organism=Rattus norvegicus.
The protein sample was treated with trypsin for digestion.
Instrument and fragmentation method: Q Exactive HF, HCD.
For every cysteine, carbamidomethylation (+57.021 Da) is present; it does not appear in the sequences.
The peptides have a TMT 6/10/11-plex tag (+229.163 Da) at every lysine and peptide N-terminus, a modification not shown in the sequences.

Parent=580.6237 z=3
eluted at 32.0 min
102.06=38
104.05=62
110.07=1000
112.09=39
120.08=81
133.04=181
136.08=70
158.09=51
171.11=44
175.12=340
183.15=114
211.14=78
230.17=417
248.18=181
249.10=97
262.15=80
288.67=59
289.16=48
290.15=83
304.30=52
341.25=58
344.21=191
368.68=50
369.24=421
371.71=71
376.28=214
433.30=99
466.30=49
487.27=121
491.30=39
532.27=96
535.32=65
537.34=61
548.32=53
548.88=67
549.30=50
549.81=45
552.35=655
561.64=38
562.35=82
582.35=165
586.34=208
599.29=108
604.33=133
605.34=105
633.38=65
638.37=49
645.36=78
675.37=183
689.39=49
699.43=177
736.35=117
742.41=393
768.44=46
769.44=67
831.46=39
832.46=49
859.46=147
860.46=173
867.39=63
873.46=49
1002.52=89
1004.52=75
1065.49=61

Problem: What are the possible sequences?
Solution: NPYAPTMHFNYR (very high, 99%)

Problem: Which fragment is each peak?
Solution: 104.05 = Imm-M; 110.07 = Imm-H; 112.09 = Imm-R-NH3; 120.08 = Imm-F; 136.08 = Imm-Y; 158.09 = y1-NH3+; 175.12 = y1+; 230.17 = tag ion; 344.21 = b1+; 368.68 = y5++; 599.29 = y4+; 604.33 = b3+; 675.37 = b4+; 736.35 = y5+; 867.39 = y6+; 873.46 = b6+; 1065.49 = y8+

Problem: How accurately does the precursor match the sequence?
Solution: With a calculated m/z of 580.6224, the error comes to +2.3 ppm.

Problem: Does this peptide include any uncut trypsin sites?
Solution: Count: 0.

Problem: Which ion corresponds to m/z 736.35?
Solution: The signal at m/z 736.35 is annotated y5+: the last 5 residues (HFNYR), charge 1+.